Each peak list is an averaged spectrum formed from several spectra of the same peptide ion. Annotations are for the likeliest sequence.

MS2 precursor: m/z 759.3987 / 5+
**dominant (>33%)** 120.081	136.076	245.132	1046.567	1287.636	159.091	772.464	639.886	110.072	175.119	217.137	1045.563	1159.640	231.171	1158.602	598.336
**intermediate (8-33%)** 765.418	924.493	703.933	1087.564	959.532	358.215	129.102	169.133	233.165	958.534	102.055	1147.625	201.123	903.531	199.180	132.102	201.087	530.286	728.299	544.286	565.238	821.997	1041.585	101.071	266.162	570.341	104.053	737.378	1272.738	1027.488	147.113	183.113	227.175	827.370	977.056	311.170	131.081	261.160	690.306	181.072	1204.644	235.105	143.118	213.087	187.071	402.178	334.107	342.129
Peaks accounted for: 175.119 y(1) +R, 639.886 y(12)(2+), 703.933 y(13)(2+) +K, 772.464 y(14)(2+) +H, 821.997 y(15)(2+) +V, 903.531 y(16)(2+) +Y, 977.056 y(17)(2+) +F, 1041.585 y(18)(2+) +E, 1147.625 y(20)(2+) +PD, 765.418 y(20)(3+), 1204.644 y(21)(2+) +N, 402.178 b(4), 131.081 a(2), 311.170 internal VNP, 342.129 internal PDE, 101.071 Q immonium, 102.055 E immonium, 104.053 M immonium, 110.072 H immonium, 120.081 F immonium, 136.076 Y immonium, 159.091 W immonium
Match: SAWGLGEMVVQGAVNPDEFYVHKPTLAANRPAIVR
Certainty: 0.90
Monoisotopic mass: 3791.9570 Da
Matched intensity: 41%
Backbone bonds with an ion: 11 of 34
Protein: Phosphoenolpyruvate synthase (ppsA, P23538)
Species: Escherichia coli

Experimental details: This one is from Escherichia coli. Frag. method: HCD.